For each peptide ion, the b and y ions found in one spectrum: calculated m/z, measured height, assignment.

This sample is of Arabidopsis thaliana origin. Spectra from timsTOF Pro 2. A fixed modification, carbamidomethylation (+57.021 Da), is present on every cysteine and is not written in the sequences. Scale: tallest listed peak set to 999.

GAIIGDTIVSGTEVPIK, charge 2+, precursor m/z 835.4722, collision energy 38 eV
[242.150]=999 (b3+)|[260.197]=336 (y2+)|[355.234]=807 (b4+)|[357.250]=440 (y3+)|[527.282]=611 (b6+)
[628.330]=533 (b7+)|[686.408]=248 (y6+)|[741.414]=579 (b8+)|[743.430]=533 (y7+)|[830.462]=958 (y8+)
[840.483]=497 (b9+)|[929.530]=243 (y9+)|[984.536]=290 (b11+)|[1042.614]=440 (y10+)|[1085.584]=243 (b12+)
[1143.662]=331 (y11+)|[1258.689]=202 (y12+)|[1313.695]=419 (b14+)|[1315.710]=331 (y13+)|[1428.794]=336 (y14+)

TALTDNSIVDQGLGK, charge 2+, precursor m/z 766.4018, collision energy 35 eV
[374.240]=468 (y4+)|[387.224]=599 (b4+)|[502.251]=999 (b5+)|[502.298]=519 (y5+)|[616.294]=451 (b6+)
[617.325]=759 (y6+)|[703.326]=542 (b7+)|[716.394]=879 (y7+)|[829.478]=617 (y8+)|[916.510]=434 (y9+)
[1030.505]=325 (b10+)|[1145.580]=320 (y11+)|[1158.564]=240 (b11+)|[1246.627]=634 (y12+)

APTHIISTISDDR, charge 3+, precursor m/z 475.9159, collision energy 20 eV
[492.205]=999 (y4+)|[520.288]=379 (b5+)|[605.289]=459 (y5+)|[633.372]=267 (b6+)|[706.337]=504 (y6+)
[720.404]=459 (b7+)|[793.369]=691 (y7+)